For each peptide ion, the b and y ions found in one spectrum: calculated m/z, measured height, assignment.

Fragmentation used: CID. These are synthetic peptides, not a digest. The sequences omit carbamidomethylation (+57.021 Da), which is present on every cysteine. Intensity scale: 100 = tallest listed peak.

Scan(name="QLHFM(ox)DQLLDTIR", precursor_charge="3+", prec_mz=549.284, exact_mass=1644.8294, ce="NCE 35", x=np.array([175.119, 190.108, 195.129, 242.150, 252.642, 288.203, 309.184, 337.160, 365.727, 379.209, 389.251, 394.673, 429.756, 487.269, 504.278, 515.245, 526.277, 560.787, 571.787, 617.362, 629.300, 634.321, 673.313, 679.824, 702.851, 730.446, 736.366, 759.393, 788.340, 858.504, 916.398, 973.531, 1029.482, 1142.566, 1257.593]), intensity=np.array([1, 1, 1, 1, 1, 4, 9, 2, 5, 1, 13, 8, 1, 4, 86, 57, 2, 1, 46, 100, 11, 4, 3, 3, 3, 28, 1, 1, 3, 2, 12, 1, 9, 1, 1]), assignment=["y1", "b3(2+)", "y3(2+)", "b2", "y4(2+)", "y2", "y5(2+)", "b5(2+)", "y6(2+)", "b3", "y3", "b6(2+)", "y7(2+)", "y8(2+)", "y4", "b8(2+)", "b4", "y9(2+)", "b9(2+)", "y5", "b10(2+)", "y10(2+)", "b5", "b11(2+)", "y11(2+)", "y6", "b12(2+)", "y12(2+)", "b6", "y7", "b7", "y8", "b8", "b9", "b10"])

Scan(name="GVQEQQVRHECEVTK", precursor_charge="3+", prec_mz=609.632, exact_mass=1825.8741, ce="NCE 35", x=np.array([248.160, 285.156, 347.229, 414.198, 451.705, 463.246, 476.271, 529.756, 531.776, 542.257, 579.290, 596.297, 636.302, 643.320, 670.315, 676.312, 707.349, 740.833, 765.345, 769.384, 771.870, 790.368, 835.899, 840.892, 902.404, 925.485, 1058.505, 1062.544, 1157.573, 1191.587, 1285.632]), intensity=np.array([2, 4, 3, 3, 2, 1, 1, 15, 3, 1, 14, 5, 4, 12, 1, 1, 26, 10, 3, 2, 65, 11, 100, 13, 4, 2, 1, 1, 1, 1, 1]), assignment=["y2", "b3", "y3", "b4", "y7(2+)", "b8(2+)", "y4", "y8(2+)", "b9(2+)", "b5", "y9(2+)", "b10(2+)", "y5", "y10(2+)", "b6", "b11(2+)", "y11(2+)", "b12(2+)", "y6", "b7", "y12(2+)", "b13(2+)", "y13(2+)", "b14(2+)", "y7", "b8", "y8", "b9", "y9", "b10", "y10"])

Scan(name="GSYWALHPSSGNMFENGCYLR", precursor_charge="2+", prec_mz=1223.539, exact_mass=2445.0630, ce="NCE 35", x=np.array([451.266, 494.203, 565.241, 572.265, 611.297, 629.286, 652.282, 668.318, 678.325, 724.308, 768.340, 782.361, 815.383, 816.351, 884.880, 889.883, 911.404, 912.436, 918.394, 941.422, 976.941, 999.468, 1058.472, 1069.980, 1086.500, 1136.483, 1143.522, 1151.512, 1189.513, 1195.028, 1257.565, 1303.556, 1360.577, 1388.605, 1447.609, 1534.641, 1535.674, 1631.694, 1664.716, 1768.753, 1778.759, 1835.781, 1881.837, 1952.874, 1995.811]), intensity=np.array([1, 1, 2, 1, 1, 1, 1, 1, 2, 1, 1, 5, 26, 7, 5, 1, 2, 1, 1, 2, 3, 1, 3, 4, 1, 1, 1, 2, 2, 1, 1, 2, 4, 1, 4, 6, 3, 100, 3, 14, 1, 1, 3, 1, 1]), assignment=["y3", "b4", "b5", "b11(2+)", "y4", "b12(2+)", "y10(2+)", "y5", "b6", "y12(2+)", "b14(2+)", "y6", "b7", "y14(2+)", "y15(2+)", "b16(2+)", "y7", "b8", "b17(2+)", "y16(2+)", "y17(2+)", "b9", "y8", "y18(2+)", "b10", "b20(2+)", "b11", "y19(2+)", "y9", "y20(2+)", "b12", "y10", "y11", "b13", "y12", "y13", "b14", "y14", "b15", "y15", "b16", "b17", "y16", "y17", "b18"])

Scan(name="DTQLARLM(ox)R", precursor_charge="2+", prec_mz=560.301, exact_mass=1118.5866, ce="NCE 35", x=np.array([175.119, 217.082, 296.173, 322.154, 345.140, 388.234, 399.727, 435.238, 452.263, 458.225, 473.245, 502.787, 591.340, 662.377, 685.363, 775.461, 798.447, 903.519, 945.482]), intensity=np.array([2, 1, 1, 2, 2, 1, 1, 4, 1, 2, 1, 100, 1, 1, 2, 1, 6, 1, 7]), assignment=["y1", "b2", "y4(2+)", "y2", "b3", "y6(2+)", "b7(2+)", "y3", "y7(2+)", "b4", "b8(2+)", "y8(2+)", "y4", "y5", "b6", "y6", "b7", "y7", "b8"])

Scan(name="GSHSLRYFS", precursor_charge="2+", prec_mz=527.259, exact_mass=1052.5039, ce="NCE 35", x=np.array([185.079, 253.118, 282.120, 319.672, 343.187, 369.152, 401.204, 416.182, 455.233, 474.738, 482.236, 498.749, 572.283, 638.337, 685.367, 772.399, 801.400, 909.458, 948.469]), intensity=np.array([1, 3, 6, 2, 1, 5, 7, 3, 70, 100, 4, 17, 6, 5, 12, 28, 5, 1, 2]), assignment=["b4(2+)", "y2", "b3", "b6(2+)", "y5(2+)", "b4", "b7(2+)", "y3", "y7(2+)", "b8(2+)", "b5", "y8(2+)", "y4", "b6", "y5", "y6", "b7", "y7", "b8"])

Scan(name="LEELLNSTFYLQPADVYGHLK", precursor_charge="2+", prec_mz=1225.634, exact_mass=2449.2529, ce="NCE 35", x=np.array([372.177, 397.256, 454.277, 485.261, 564.296, 598.345, 617.341, 702.370, 712.388, 716.409, 799.420, 826.428, 831.436, 900.467, 902.473, 926.965, 983.507, 999.526, 1047.536, 1096.039, 1104.570, 1127.584, 1169.092, 1210.599, 1240.668, 1323.683, 1403.732, 1451.742, 1548.794, 1550.800, 1619.832, 1651.848, 1734.859, 1738.880, 1833.927, 1852.923, 1966.007, 1996.990]), intensity=np.array([1, 1, 3, 3, 1, 2, 6, 1, 2, 13, 1, 1, 5, 2, 2, 2, 2, 100, 3, 3, 3, 16, 1, 4, 19, 6, 29, 9, 1, 17, 1, 10, 1, 9, 1, 8, 2, 1]), assignment=["b3", "y3", "y4", "b4", "y10(2+)", "b5", "y5", "y12(2+)", "b6", "y6", "b7", "y14(2+)", "y7", "b8", "y8", "y16(2+)", "y17(2+)", "y9", "b9", "b19(2+)", "y19(2+)", "y10", "y20(2+)", "b10", "y11", "b11", "y12", "b12", "b13", "y13", "b14", "y14", "b15", "y15", "b16", "y16", "y17", "b17"])

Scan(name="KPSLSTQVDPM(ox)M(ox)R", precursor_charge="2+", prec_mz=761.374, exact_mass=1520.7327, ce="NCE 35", x=np.array([226.155, 313.187, 322.154, 371.708, 390.673, 421.243, 426.271, 469.190, 505.226, 513.303, 527.282, 566.242, 614.351, 648.800, 674.318, 681.269, 697.326, 742.409, 780.338, 841.478, 908.396, 956.505, 1009.444, 1053.557, 1096.476, 1200.593, 1209.560, 1296.592, 1347.628, 1393.645]), intensity=np.array([3, 1, 1, 1, 1, 1, 2, 1, 1, 4, 1, 81, 4, 2, 1, 8, 30, 6, 4, 7, 2, 100, 2, 1, 4, 1, 1, 5, 1, 1]), assignment=["b2", "b3", "y2", "b7(2+)", "y6(2+)", "b8(2+)", "b4", "y3", "y8(2+)", "b5", "b10(2+)", "y4", "b6", "y11(2+)", "b12(2+)", "y5", "y12(2+)", "b7", "y6", "b8", "y7", "b9", "y8", "b10", "y9", "b11", "y10", "y11", "b12", "y12"])

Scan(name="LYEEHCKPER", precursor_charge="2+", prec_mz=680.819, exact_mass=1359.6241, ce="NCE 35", x=np.array([277.155, 401.214, 406.197, 478.224, 529.242, 529.309, 535.240, 542.746, 672.299, 689.340, 826.399, 832.329, 955.441, 960.424, 1084.484, 1186.520]), intensity=np.array([12, 73, 7, 10, 32, 32, 15, 43, 100, 53, 75, 26, 35, 36, 37, 16]), assignment=["b2", "y3", "b3", "y7(2+)", "b8(2+)", "y4", "b4", "y8(2+)", "b5", "y5", "y6", "b6", "y7", "b7", "y8", "b9"])

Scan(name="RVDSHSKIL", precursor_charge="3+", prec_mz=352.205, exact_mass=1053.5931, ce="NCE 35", x=np.array([132.102, 245.186, 256.177, 298.151, 299.190, 341.667, 342.706, 371.204, 373.281, 400.219, 405.714, 449.753, 458.236, 460.313, 462.257, 595.295, 597.372, 682.327, 684.404, 799.431, 810.422]), intensity=np.array([8, 2, 1, 7, 12, 2, 100, 73, 2, 1, 16, 1, 4, 13, 32, 1, 1, 1, 1, 1, 1]), assignment=["y1", "y2", "b2", "b5(2+)", "y5(2+)", "b6(2+)", "y6(2+)", "b3", "y3", "y7(2+)", "b7(2+)", "y8(2+)", "b4", "y4", "b8(2+)", "b5", "y5", "b6", "y6", "y7", "b7"])